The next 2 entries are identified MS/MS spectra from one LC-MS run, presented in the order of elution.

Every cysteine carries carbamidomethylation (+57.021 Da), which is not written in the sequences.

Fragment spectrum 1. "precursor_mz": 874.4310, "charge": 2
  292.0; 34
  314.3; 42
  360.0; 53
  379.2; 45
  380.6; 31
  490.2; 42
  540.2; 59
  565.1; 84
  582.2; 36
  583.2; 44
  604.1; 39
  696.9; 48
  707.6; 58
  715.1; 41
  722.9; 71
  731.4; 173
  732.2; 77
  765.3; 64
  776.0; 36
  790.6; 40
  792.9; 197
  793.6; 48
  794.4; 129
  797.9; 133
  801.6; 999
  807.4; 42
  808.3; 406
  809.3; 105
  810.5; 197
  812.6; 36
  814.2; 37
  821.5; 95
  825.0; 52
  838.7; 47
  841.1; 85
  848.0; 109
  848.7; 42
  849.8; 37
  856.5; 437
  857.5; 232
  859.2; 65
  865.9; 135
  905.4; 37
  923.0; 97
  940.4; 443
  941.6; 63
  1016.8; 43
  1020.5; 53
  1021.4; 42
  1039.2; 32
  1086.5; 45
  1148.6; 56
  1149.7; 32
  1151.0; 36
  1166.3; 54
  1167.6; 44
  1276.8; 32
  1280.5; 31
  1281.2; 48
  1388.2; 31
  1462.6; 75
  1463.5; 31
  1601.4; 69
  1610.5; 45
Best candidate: HMQANPEPPKKNNDK
Assignment confidence: probable
Formula: C73H118N24O24S; Calculated mass: 1746.8472 Da; Precursor mass error: +0.2 ppm; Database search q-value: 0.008
Fragment annotation:
  490.2 y4
  940.4 y8
  1280.5 y11
  582.2 b5
  808.3 b7
  905.4 b8
  801.6 b14^2+
  1148.6 y10-18
  1462.6 y13-17
  731.4 y13-18^2+
  379.2 b3-18
  565.1 b5-17
  809.3 b7 iso1
  941.6 y8 iso1
  1149.7 y10-18 iso1
  1463.5 y13-17 iso1

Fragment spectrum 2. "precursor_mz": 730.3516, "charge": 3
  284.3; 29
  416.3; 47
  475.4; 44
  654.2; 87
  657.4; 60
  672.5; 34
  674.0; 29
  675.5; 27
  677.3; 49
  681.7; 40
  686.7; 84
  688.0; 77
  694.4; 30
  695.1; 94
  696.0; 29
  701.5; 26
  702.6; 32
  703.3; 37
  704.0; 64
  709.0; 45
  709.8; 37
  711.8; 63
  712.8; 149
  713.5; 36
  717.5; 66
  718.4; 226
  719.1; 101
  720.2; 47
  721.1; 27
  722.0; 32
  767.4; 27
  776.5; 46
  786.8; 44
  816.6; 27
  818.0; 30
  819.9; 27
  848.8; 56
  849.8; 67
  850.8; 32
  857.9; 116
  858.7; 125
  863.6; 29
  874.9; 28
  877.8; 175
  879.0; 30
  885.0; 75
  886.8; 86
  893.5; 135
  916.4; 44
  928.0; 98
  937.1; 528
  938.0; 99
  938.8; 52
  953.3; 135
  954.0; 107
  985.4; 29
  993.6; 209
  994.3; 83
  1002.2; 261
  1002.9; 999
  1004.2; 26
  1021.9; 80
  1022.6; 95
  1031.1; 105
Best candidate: GKMSAYAFFVQTCREEHK
Assignment confidence: probable
Formula: C96H145N27O28S2; Calculated mass: 2188.0194 Da; Precursor mass error: +6.2 ppm; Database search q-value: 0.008
Fragment annotation:
  776.5 y12^2+
  857.9 y13^2+
  893.5 y14^2+
  937.1 y15^2+
  1002.9 y16^2+
  475.4 b5
  953.3 b16^2+
  928.0 y15-18^2+
  993.6 y16-18^2+

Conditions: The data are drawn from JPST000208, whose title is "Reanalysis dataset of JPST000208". The sample was obtained from Homo sapiens. Sample conditions: material: cultured cells; health: colorectal cancer; mixed cell lines: SW480 (non-metastatic) and SW620 (metastatic). The proteins were cleaved with trypsin. Tandem mass spectra were obtained on LTQ Orbitrap Velos. The fragment scans are low resolution (about ±0.5 m/z).